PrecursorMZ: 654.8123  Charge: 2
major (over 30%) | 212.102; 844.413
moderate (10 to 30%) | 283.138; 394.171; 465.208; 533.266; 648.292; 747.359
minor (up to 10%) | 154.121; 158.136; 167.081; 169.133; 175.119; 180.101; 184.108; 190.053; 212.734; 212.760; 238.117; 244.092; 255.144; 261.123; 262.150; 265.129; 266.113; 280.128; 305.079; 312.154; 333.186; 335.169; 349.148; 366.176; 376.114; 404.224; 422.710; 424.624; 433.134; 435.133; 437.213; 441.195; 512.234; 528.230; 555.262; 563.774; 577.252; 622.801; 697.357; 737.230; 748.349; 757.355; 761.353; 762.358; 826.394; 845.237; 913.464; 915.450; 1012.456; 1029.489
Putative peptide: [Gln->pyro-Glu]-QAPNAPVDEAASR - very strong, 99%
Elemental formula: C54H85N17O21; Share of listed intensity explained: 79%; Protein match: Uncharacterized protein (CHLRE_17g736750v5, A0A2K3CRF8); Location: 2956-2968; Taxon: Chlamydomonas reinhardtii; Neutral mass: 1307.610 Da; Stretches of unproven order: Q1-A2
Fragment assignments: y1+ at 175.119, int. PN-CO at 184.108, int. PN at 212.102, y2+ at 262.150, b3+ at 280.128, int. APN at 283.138, int. PVD at 312.154, y3+ at 333.186, a4+ at 366.176, b4+ at 394.171, y4+ at 404.224, y8++ at 422.710, a5+ at 437.213, int. PVDE at 441.195, b5+ at 465.208, int. PVDEA at 512.234, y5+ at 533.266, y11-NH3++ at 555.262, y11++ at 563.774, y6+ at 648.292, y7+ at 747.359, y8+ at 844.413, y9+ at 915.450, y10-NH3+ at 1012.456, y10+ at 1029.489

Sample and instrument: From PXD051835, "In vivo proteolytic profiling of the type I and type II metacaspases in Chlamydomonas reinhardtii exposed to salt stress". Organism: Chlamydomonas reinhardtii. The sample: material: cells; extract: N-terminal peptides enriched by strong cation exchange; mix: wild type (light label) and metacaspase mutant (heavy label). Cleavage enzyme: trypsin. Note that the data were acquired on Q Exactive HF with HCD fragmentation.